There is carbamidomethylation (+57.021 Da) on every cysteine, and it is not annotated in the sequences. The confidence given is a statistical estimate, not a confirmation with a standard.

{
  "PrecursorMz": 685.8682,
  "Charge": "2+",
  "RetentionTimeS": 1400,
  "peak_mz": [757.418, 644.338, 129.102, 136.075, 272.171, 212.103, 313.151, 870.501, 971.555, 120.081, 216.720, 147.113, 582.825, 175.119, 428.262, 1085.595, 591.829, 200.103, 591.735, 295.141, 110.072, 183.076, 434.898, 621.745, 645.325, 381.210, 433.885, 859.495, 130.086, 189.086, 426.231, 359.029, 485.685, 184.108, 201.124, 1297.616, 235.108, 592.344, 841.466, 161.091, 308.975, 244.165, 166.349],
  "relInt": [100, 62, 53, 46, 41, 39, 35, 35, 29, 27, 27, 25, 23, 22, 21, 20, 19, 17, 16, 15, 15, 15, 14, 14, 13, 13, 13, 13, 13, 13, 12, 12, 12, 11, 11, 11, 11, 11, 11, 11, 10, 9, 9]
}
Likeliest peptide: TSPNTILSEGVPR
Estimated probability: 99%
Not ruled out: none close
Modifications: none
Formula: C58H99N17O21
Calculated mass: 1369.7201 Da
Bond coverage: 9 of 12
Organism: Anncaliia algerae
Observed mass: 1369.722 Da
Termini: one end was not made by the enzyme
Explained peaks: 757.418 (y7), 644.338 (y6), 272.171 (y2), 212.103 (int PN), 313.151 (int PNT), 870.501 (y8), 971.555 (y9), 582.825 (y11-18(2+)), 175.119 (y1), 428.262 (y4), 1085.595 (y10), 591.829 (y11(2+)), 295.141 (int PNT-18), 189.086 (b2), 426.231 (int PNTI), 184.108 (int PN-28), 201.124 (int LS), 161.091 (a2)

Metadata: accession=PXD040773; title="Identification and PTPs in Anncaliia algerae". This sample is of Anncaliia algerae origin. The study sought new polar tube proteins of the microsporidian Anncaliia algerae. Polar tubes were purified from germinated spores, and their proteins were extracted in three ways (total extract, SDS extract, and sequential SDS then DTT extract) and identified by LC-MS/MS. Conditions of this sample: material: purified polar tubes from germinated spores; extract: 2.5% SDS extract. The digesting enzyme was trypsin. MS/MS on Q Exactive HF, fragmentation by HCD.